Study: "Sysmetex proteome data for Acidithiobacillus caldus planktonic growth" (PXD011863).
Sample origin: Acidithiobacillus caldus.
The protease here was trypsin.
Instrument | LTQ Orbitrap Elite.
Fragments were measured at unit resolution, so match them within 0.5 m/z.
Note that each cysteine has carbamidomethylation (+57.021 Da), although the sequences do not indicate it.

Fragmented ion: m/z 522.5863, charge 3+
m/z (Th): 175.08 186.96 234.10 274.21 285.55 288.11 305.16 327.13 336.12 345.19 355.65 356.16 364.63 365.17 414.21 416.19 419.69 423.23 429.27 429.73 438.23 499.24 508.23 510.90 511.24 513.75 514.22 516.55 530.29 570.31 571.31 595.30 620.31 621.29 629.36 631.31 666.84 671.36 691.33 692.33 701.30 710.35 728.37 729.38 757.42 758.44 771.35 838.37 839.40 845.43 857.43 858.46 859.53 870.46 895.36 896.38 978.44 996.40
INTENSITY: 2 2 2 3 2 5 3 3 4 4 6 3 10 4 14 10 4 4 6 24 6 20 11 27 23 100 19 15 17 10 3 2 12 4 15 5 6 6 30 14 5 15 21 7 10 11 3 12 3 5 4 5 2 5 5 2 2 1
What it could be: {"(carb)-QRYEAFGTAGHASK": 0.90}
Mods: carbamylation on the N-terminus; Formula: C67H100N22O22; Calculated monoisotopic mass: 1564.7383 Da; Mass error: -0.8 ppm; Cleavages seen: 8 of 13; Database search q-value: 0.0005; From protein: Fructose-1,6-bisphosphate aldolase (BAE27_14750, A0A1E7YIX5); Taxon: Acidithiobacillus caldus; Measured neutral mass: 1564.737 Da; Order taken from the database: Q1-E4, G10-H11, S13-K14
Fragment assignments:
y2	234.10
y3-NH3	288.11
y3	305.16
y7 2+	336.12
y8 2+	364.63
b6 2+	419.69
y9 2+	438.23
y5	499.24
prec-H2O 3+	516.55
y6	570.31
y6 M+1	571.31
b4	620.31
b4 M+1	621.29
b11 2+	631.31
b12 2+	666.84
y7	671.36
b5	691.33
b5 M+1	692.33
b13-H2O 2+	701.30
b13 2+ or y8-H2O	710.35
y8	728.37
y8 M+1	729.38
b6	838.37
b6 M+1	839.40
y9-H2O	857.43
y9-NH3	858.46
y9-NH3 M+1	859.53
b7	895.36
b7 M+1	896.38
b8-H2O	978.44
b8	996.40